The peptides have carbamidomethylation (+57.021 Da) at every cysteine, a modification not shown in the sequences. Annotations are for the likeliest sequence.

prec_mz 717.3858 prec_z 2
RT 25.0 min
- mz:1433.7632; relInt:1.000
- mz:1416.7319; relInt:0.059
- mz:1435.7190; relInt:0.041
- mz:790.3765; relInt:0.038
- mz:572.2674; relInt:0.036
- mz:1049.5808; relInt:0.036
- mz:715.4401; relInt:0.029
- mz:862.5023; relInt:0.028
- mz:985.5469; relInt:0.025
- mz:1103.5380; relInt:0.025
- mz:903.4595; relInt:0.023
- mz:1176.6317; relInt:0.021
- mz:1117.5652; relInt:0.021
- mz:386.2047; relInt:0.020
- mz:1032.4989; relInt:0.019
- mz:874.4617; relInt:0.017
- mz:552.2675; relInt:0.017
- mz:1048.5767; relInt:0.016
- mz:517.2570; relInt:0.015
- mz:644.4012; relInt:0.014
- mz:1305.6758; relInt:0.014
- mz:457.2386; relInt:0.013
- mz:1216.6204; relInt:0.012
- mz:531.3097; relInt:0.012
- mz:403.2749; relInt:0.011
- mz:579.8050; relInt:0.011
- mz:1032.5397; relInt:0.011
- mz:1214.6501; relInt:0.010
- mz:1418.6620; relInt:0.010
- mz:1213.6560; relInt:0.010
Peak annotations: 531.31 y5 | 644.40 y6 | 715.44 y7 | 862.50 y8 | 1048.58 y10 | 1176.63 y11 | 1305.68 y12 | 386.20 b3 | 457.24 b4 | 572.27 b5 | 790.38 b7 | 903.46 b8 | 1032.50 b9 | 1103.54 b10 | 552.27 b10^2+ | 1216.62 b11 | 579.81 y11-H2O^2+ | 1433.76 parent
Candidates:
1. KEQADFAIEALAK 50%
2. KEQADFALEALAK 50%
Leucine and isoleucine cannot be told apart here.

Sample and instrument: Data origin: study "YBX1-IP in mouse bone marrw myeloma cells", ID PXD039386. Derived from Mus musculus. The sample: material: bone marrow myeloma cells; treatment: immunoprecipitation with anti-YBX1 antibody; extract: YBX1 immunoprecipitate, in-gel trypsin digest. Protease: trypsin. Instrument: Q Exactive HF (fragmentation by CID).